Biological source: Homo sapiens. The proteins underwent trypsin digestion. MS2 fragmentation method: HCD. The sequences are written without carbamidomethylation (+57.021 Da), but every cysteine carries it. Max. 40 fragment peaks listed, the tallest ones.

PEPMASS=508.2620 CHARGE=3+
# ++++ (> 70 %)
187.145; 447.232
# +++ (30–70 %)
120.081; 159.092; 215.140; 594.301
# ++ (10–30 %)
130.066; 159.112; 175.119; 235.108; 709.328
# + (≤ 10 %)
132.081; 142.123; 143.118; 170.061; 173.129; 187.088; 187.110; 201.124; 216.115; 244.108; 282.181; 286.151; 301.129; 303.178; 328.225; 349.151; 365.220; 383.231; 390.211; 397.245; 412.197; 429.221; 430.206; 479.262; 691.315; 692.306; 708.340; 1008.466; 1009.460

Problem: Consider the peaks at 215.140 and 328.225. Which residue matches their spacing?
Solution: The gap equals 113.085 and corresponds to leucine or isoleucine (L/I), which has a residue mass of 113.084.

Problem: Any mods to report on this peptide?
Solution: Yes, as follows: deamidation on N9.

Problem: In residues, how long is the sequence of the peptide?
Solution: Number of residues: 14.

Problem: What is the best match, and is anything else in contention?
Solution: TLLSVGGWN(deam)FGSQR, probability 0.99

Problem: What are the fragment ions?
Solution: 175.12 (y1 +R), 303.18 (y2 +Q), 390.21 (y3 +S), 447.23 (y4 +G), 594.30 (y5 +F), 709.33 (y6 +N(deam)), 1009.46 (y9 +GGW), 215.14 (b2 +TL), 328.23 (b3 +L), 286.15 (y2-NH3), 429.22 (y4-H2O), 430.21 (y4-NH3), 691.32 (y6-H2O), 692.31 (y6-NH3), 397.25 (b4-H2O), 187.15 (a2), 159.11 (internal SV-CO), 173.13 (internal LS-CO), 187.11 (internal SV), 201.12 (internal LS), 216.12 (internal GW-CO), 244.11 (internal GW), 301.13 (internal GGW), 120.08 (Imm-F), 159.09 (Imm-W)